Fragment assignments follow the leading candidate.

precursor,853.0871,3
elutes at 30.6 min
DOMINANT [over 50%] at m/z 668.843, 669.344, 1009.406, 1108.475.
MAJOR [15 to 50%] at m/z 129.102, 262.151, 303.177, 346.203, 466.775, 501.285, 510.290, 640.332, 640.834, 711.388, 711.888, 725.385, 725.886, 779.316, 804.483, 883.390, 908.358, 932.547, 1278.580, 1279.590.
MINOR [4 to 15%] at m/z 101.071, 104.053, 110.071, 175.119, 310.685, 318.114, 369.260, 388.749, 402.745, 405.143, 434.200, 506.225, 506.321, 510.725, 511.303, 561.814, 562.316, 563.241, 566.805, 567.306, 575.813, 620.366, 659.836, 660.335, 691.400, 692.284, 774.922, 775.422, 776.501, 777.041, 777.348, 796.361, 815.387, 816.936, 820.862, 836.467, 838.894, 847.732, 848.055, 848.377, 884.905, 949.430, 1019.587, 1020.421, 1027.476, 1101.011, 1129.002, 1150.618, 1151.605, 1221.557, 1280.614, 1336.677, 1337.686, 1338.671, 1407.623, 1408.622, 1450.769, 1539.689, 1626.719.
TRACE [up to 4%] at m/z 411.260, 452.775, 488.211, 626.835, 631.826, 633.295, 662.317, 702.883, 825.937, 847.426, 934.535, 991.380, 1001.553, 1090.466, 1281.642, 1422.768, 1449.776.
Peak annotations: {"b12^2 iso1": 669.344, "y9": 1009.406, "b12^2": 668.843, "y10": 1108.475, "b9^2": 510.290, "y7": 779.316, "y2": 262.151, "b9-H2O^2": 501.285, "b6^2": 346.203, "b8^2": 466.775, "b11^2 iso1": 640.834, "y8": 908.358, "b13^2 iso1": 725.886, "y12 iso1": 1279.590, "b11^2": 640.332, "b7": 804.483, "y12": 1278.580, "b13^2": 725.385, "b8": 932.547, "y5": 563.241, "b12 iso1": 1337.686, "b10-H2O^2 iso1": 567.306, "b6": 691.400, "b14^2 iso1": 775.422, "y13 iso1": 1408.622, "b4": 506.321, "b7^2": 402.745, "b12-NH3^2": 660.335, "b5^2": 310.685, "b10-H2O^2": 566.805, "y4": 434.200, "b12": 1336.677, "y6": 692.284, "y1": 175.119, "b3": 369.260, "y13": 1407.623, "imm. H": 110.071, "b10^2": 575.813, "y11": 1221.557, "b14^2": 774.922, "b15-NH3^2": 816.936, "b5": 620.366, "b10": 1150.618, "internal SMEG": 405.143, "imm. Q": 101.071, "imm. M": 104.053, "b12-H2O^2": 659.836, "internal MEG": 318.114, "y10-H2O": 1090.466}
Call: RLVHNALQSMEGIVTESEEGDSR (prob. 99%)
Mods: none | Chemical formula: C104H173N33O40S | Precursor error: +6.1 ppm | Explained intensity: 73% | Cleavages seen: 19 of 22 | Protein match: KH domain-containing protein (CXT95_09190, A0A2N8HZ16) | Residues: 118-140 | Organism: Akkermansia muciniphila

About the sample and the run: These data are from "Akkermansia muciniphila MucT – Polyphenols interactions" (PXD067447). Sample from Akkermansia muciniphila ATCC BAA-835. Conditions of this sample: strain: MucT (ATCC BAA-835); material: cells; medium: basal medium; treatment: vehicle control; time: 21 h. Enzyme used for proteolysis: trypsin. MS2 spectra: HCD, acquired on Orbitrap Exploris 480.